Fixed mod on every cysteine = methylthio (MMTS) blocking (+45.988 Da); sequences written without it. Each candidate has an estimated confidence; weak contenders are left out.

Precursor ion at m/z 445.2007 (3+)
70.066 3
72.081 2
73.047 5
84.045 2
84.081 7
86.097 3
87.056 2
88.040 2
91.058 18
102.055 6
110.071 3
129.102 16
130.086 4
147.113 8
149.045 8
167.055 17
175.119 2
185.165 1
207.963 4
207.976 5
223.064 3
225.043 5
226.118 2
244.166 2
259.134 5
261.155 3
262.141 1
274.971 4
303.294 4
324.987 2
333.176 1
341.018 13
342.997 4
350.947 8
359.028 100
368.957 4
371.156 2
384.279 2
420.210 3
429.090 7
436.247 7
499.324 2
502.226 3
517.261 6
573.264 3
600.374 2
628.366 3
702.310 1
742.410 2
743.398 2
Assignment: SREEAEDPSADK
Reliability: 0.90
PTMs: none | Formula: C52H84N16O25 | Calculated monoisotopic mass: 1332.5794 Da | Precursor error: +0.7 ppm | Explained intensity: 22% | Bond coverage: 8 of 11 | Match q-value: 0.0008 | From protein: Bromodomain PHD finger transcription factor (Bptf, A2A654) | Observed mass: 1332.580 Da
Ion assignments: y1-H2O = 129.102; y1 = 147.113; imm. K-NH3 = 84.081; y5 = 517.261; imm. E = 102.055; y5^2 = 259.134; y1-NH3 = 130.086; imm. P = 70.066; b4 = 502.226; b5 = 573.264; y4 = 420.210; imm. E-H2O = 84.045; imm. D = 88.040; y2 = 262.141; y3 = 333.176; b6 = 702.310

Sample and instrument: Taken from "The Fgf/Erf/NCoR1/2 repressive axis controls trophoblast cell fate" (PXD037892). Species sampled: Mus musculus. Conditions of this sample: strain: TSGFP trophoblast stem cell line; material: trophoblast stem cells; genotype: Tbl1x-3xFlag overexpression; treatment: PD0325901; dose: 3 µM; extract: anti-FLAG co-immunoprecipitation of nuclear extract, on-bead digest; method: Q Exactive HF. The protease here was trypsin. Fragmentation by HCD.